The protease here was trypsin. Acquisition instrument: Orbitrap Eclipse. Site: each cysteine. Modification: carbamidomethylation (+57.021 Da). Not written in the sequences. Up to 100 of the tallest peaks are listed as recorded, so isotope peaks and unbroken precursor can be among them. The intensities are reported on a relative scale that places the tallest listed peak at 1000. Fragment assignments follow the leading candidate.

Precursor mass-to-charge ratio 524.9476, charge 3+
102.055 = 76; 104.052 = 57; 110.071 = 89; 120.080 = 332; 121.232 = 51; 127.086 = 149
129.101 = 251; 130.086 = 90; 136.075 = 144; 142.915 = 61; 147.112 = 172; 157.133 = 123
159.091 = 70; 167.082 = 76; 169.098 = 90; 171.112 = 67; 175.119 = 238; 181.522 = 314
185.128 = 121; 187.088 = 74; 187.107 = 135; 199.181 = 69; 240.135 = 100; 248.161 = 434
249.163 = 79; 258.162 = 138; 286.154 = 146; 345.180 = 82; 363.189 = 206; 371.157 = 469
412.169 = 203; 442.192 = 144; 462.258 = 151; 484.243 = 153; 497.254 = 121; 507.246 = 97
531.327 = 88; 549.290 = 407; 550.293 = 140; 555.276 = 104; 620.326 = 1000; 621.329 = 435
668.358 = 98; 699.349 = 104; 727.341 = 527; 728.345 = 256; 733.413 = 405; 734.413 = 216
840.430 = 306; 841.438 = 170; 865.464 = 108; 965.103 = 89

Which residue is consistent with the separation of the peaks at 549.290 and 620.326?
Delta = 71.036; match: alanine (A) (residue mass 71.037).

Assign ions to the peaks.
147.112 y1
248.161 y2
363.189 y3
462.258 y4
549.290 y5
620.326 y6
733.413 y7
286.154 b2
727.341 b7
840.430 b8
129.101 y1-H2O
130.086 y1-NH3
345.180 y3-H2O
258.162 a2
699.349 a7
157.133 internal LA-CO
169.098 internal AP
185.128 internal LA
187.107 internal SV
371.157 internal PSGE
484.243 internal PSGEL
102.055 imm(E)
159.091 imm(W)
249.163 y2 isotope
550.293 y5 isotope
621.329 y6 isotope
728.345 b7 isotope
734.413 y7 isotope
841.438 b8 isotope

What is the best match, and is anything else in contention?
#1 VWAPSGELLASVDTK	high, 99%

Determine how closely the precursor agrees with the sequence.
theoretical_mz=524.9471; error=+0.9 ppm.